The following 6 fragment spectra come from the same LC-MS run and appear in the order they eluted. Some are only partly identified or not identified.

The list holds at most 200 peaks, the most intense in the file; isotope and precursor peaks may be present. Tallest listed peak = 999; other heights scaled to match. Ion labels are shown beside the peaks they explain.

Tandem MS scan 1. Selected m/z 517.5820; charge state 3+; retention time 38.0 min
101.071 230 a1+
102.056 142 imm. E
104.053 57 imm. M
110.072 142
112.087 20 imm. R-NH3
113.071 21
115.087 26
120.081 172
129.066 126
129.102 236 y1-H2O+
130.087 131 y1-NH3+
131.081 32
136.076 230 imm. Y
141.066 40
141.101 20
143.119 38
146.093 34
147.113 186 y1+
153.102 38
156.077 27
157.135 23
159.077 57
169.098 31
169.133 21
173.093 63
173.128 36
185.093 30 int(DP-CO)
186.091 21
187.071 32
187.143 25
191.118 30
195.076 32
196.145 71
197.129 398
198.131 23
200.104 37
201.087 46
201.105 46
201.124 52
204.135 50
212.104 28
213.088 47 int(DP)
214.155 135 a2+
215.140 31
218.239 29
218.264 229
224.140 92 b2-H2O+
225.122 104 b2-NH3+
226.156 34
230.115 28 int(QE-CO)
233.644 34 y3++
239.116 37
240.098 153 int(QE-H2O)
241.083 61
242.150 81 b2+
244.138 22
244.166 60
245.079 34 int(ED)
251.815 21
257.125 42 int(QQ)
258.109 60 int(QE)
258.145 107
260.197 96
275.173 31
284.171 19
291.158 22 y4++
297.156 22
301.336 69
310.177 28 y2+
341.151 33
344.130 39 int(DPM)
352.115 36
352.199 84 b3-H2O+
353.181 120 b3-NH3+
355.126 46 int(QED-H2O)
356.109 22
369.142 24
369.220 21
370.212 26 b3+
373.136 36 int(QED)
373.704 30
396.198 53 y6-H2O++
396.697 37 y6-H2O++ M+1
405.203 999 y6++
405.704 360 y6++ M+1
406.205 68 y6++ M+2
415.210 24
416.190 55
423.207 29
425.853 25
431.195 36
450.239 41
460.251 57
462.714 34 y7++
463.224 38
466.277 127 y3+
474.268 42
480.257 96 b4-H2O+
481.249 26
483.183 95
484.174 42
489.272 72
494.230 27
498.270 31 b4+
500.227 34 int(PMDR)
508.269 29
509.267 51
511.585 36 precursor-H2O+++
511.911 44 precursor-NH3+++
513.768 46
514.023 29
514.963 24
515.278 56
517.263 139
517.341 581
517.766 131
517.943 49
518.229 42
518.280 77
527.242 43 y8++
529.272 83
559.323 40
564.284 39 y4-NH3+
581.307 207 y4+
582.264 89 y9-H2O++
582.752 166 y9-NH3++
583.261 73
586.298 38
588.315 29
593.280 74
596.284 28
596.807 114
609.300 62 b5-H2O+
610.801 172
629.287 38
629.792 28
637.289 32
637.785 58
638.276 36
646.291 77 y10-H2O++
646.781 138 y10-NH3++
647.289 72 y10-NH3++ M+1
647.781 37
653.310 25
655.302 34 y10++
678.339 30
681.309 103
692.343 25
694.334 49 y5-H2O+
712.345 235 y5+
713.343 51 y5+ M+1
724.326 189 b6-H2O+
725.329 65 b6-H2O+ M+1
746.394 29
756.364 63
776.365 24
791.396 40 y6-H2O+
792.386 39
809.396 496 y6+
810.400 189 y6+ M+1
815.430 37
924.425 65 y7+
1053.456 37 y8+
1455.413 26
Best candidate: QLQQEDPMDRYK
Reliability: 99%
PTMs: none
Calculated mass: 1549.7195 Da
Bond coverage: 10 of 11
Specificity: one end was not made by the enzyme
Order not shown by the fragments: Q1-L2

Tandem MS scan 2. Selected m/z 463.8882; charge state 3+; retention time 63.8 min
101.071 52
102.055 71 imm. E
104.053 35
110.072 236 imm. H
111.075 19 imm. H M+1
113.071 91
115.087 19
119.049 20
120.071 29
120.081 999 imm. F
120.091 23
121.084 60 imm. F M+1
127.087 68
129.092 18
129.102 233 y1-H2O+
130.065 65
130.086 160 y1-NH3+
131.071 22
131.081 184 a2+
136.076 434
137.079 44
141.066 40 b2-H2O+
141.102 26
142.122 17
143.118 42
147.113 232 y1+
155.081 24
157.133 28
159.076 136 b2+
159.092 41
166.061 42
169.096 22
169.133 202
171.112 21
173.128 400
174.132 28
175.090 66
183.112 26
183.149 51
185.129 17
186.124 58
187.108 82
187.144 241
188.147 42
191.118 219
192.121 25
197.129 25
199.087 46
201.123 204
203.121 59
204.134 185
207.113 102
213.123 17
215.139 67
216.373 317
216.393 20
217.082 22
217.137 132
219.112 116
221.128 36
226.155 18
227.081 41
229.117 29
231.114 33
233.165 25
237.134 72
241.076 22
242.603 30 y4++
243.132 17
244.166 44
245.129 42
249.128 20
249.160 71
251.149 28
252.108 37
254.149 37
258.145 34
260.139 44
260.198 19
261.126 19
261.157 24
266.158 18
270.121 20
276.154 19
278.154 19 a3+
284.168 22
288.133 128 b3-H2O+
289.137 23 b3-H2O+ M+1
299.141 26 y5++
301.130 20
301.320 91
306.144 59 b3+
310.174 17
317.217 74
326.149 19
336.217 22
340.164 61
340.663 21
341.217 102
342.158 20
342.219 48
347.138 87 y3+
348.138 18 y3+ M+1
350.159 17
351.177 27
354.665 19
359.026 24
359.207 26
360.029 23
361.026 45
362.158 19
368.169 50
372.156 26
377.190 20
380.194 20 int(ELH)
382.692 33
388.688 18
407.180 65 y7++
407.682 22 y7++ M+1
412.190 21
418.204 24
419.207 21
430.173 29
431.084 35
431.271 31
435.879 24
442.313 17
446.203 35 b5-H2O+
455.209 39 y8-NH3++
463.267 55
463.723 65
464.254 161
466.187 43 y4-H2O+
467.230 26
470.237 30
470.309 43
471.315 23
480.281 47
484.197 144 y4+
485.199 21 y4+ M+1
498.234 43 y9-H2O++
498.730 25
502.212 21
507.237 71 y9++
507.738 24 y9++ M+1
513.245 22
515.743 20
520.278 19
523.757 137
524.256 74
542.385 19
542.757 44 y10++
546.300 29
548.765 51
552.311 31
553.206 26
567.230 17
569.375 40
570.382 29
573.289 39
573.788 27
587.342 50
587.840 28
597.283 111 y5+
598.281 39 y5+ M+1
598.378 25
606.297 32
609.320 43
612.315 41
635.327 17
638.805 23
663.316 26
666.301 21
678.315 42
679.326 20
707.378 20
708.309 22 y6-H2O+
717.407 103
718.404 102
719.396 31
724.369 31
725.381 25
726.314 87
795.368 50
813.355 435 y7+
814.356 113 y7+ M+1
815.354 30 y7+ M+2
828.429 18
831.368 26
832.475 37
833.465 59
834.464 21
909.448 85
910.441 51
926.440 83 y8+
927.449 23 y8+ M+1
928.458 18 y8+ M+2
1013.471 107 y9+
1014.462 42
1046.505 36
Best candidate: GTFASLSELHCD[Dehydrated]K
Reliability: 90%
PTMs: dehydration on D12
Calculated mass: 1388.6395 Da
Bond coverage: 9 of 12
Order not shown by the fragments: G1-T2, S7-E8, C11-D12

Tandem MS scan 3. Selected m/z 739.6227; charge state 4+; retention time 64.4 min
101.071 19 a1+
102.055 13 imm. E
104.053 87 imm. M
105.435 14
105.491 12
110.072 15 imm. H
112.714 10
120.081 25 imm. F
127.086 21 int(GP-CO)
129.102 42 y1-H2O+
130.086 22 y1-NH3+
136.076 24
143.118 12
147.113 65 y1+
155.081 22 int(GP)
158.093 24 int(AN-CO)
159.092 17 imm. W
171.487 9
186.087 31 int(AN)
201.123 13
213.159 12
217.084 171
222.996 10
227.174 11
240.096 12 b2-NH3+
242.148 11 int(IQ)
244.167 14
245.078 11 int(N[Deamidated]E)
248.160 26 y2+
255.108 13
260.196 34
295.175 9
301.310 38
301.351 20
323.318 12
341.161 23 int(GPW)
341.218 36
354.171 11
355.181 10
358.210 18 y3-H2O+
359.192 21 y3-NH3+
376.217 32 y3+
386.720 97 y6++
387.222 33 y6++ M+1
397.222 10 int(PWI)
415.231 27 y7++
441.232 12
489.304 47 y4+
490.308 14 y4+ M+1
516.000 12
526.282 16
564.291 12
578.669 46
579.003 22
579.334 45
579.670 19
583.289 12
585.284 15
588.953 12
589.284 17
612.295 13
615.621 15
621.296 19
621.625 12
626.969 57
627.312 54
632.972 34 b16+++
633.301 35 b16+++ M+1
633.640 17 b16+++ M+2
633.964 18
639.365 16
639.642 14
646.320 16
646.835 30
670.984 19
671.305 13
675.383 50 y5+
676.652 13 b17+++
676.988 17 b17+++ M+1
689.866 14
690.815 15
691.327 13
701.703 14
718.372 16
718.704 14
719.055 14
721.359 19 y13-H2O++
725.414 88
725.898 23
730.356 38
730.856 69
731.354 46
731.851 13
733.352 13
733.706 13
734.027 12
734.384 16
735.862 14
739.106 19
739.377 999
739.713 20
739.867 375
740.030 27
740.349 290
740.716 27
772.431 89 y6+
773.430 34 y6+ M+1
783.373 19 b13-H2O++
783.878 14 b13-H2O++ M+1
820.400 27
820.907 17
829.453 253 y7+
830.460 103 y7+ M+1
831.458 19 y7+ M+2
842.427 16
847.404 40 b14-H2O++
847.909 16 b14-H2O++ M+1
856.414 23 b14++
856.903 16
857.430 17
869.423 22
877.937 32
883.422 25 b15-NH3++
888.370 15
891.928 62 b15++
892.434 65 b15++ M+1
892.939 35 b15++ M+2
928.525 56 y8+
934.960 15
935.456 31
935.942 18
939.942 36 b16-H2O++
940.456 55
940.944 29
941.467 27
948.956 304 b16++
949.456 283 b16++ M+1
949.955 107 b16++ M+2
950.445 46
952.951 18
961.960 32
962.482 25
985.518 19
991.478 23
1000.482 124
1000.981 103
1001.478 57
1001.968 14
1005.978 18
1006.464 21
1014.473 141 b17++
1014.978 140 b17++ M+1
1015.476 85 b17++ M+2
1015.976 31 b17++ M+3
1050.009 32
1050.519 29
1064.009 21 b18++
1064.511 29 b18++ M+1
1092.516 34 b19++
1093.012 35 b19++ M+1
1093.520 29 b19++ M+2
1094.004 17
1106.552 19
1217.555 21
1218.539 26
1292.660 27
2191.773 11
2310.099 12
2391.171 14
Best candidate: QQSN[Deamidated]EHLRRQFASQANMVGPWIQTK
Reliability: 50%
Other possibilities: Q[Deamidated]QSNEHLRRQFASQANMVGPWIQTK (25%); QQSNEHLRRQFASQ[Deamidated]ANMVGPWIQTK (5%); another sequence or form (20%)

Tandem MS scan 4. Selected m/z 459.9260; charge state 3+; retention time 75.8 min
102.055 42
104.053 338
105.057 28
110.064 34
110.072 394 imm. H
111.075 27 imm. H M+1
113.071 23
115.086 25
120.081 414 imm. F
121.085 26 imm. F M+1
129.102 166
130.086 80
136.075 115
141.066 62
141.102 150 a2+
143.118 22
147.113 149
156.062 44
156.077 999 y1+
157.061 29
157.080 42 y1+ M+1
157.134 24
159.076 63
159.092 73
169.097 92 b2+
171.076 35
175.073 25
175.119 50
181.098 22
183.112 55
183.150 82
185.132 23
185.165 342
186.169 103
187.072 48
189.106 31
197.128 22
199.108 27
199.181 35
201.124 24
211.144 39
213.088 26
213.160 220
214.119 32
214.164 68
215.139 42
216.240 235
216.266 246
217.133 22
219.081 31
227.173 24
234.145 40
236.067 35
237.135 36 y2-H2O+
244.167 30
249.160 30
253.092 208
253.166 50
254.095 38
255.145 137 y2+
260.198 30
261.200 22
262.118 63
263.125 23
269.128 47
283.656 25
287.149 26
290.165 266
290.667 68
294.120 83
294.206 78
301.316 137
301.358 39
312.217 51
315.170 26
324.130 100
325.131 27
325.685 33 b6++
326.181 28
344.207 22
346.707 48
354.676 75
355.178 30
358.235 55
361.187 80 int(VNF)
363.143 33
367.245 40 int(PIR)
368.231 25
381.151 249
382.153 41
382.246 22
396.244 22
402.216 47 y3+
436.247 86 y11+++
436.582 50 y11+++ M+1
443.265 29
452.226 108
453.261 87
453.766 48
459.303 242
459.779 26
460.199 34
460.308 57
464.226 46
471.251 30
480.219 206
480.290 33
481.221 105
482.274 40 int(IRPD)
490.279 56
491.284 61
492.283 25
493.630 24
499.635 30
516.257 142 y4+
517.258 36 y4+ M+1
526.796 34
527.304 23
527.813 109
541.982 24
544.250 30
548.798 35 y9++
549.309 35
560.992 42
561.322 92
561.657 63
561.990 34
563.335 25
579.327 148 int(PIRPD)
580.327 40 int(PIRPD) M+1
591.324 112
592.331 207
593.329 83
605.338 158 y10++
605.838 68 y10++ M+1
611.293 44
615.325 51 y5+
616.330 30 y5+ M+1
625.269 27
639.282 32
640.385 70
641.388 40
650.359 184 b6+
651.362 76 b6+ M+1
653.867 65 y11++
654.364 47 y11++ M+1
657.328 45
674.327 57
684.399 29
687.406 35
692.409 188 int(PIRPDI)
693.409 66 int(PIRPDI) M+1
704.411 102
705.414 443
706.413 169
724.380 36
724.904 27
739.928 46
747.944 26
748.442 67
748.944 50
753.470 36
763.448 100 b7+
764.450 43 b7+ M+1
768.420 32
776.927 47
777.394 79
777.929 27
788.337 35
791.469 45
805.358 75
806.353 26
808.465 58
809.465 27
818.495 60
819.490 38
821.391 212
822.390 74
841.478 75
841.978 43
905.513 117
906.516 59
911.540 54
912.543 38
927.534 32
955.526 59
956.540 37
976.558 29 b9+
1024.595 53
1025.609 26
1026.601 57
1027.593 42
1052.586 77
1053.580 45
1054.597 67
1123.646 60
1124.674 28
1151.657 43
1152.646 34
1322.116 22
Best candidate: APIRPDIVNFVH
Reliability: 99%
PTMs: none
Calculated mass: 1376.7565 Da
Bond coverage: 9 of 11
Specificity: one end was not made by the enzyme
Order not shown by the fragments: R4-D6

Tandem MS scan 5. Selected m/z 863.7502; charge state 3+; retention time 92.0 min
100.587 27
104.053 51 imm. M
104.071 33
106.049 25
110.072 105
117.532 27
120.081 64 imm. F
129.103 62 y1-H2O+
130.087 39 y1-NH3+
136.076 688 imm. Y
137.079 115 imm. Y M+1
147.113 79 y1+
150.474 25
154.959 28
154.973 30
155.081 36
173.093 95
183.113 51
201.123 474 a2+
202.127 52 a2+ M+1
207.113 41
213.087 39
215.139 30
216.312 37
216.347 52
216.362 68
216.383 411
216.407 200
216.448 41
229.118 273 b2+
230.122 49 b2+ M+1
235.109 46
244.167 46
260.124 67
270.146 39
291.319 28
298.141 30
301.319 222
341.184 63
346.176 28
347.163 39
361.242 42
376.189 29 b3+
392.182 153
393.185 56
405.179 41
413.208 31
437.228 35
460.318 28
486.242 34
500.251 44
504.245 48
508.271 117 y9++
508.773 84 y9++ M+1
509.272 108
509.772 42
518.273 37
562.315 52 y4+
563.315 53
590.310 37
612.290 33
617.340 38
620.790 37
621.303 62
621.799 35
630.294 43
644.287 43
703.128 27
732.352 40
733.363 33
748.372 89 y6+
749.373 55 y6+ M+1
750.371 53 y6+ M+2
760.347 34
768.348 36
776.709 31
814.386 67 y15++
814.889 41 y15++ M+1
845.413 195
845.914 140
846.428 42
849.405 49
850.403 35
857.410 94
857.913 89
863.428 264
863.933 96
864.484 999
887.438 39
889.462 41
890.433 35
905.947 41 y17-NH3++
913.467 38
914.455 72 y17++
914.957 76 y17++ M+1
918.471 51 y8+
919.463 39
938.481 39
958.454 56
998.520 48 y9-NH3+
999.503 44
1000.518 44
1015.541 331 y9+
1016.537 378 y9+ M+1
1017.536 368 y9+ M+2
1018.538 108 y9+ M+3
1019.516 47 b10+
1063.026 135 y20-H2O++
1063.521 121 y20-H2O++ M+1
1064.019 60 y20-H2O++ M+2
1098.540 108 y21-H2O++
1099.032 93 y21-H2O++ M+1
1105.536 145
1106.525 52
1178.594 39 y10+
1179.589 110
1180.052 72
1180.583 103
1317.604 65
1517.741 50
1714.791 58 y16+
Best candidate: DLFAN[Deamidated]TVLSGGSTM[Oxidation]YPGIADRMQK
Reliability: 80%
Other possibilities: DLFANTVLSGGSTM[Oxidation]YPGIADRMQK via the M+1 peak (10%)

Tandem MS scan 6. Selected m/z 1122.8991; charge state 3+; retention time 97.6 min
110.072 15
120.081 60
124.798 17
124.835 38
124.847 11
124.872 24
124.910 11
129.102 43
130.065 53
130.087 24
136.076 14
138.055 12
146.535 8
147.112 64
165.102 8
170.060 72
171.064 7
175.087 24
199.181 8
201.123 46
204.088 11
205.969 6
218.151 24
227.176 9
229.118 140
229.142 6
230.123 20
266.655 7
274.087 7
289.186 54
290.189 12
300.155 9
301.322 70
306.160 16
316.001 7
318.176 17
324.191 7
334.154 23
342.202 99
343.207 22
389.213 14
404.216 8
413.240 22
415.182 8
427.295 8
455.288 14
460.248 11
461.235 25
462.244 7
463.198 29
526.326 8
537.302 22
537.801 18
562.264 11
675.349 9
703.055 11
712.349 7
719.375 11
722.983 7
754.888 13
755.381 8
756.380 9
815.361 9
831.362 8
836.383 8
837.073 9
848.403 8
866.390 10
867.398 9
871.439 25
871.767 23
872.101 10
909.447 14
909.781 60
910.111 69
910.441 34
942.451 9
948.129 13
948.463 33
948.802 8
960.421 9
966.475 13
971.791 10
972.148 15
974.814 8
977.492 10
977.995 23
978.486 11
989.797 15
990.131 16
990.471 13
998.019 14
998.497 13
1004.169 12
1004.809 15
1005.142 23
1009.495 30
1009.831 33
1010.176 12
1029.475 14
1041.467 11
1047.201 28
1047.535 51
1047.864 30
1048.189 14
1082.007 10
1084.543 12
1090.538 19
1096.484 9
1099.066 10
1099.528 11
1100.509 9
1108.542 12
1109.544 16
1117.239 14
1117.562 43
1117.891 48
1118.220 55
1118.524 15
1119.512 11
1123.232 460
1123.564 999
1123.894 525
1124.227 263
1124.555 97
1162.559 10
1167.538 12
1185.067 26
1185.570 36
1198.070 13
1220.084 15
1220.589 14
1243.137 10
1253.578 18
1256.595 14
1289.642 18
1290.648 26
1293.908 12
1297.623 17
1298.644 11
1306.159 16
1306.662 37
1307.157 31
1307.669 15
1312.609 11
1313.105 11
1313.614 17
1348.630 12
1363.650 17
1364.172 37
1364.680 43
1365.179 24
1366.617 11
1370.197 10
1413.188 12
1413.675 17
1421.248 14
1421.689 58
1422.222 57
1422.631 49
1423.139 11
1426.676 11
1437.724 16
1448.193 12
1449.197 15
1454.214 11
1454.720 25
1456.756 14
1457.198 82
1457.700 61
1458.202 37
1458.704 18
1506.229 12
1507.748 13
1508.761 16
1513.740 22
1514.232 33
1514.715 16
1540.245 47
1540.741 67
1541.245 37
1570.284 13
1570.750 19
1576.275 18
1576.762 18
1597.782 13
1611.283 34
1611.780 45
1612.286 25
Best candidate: unassigned

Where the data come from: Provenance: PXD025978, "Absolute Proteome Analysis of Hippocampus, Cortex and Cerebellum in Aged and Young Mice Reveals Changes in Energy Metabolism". Sample organism: Mus musculus. Sample conditions: strain: C57BL/10J; extract: SDS lysate, MED FASP LysC and trypsin digest. The sample was digested using trypsin. Which instrument and fragmentation? Q Exactive HF and HCD.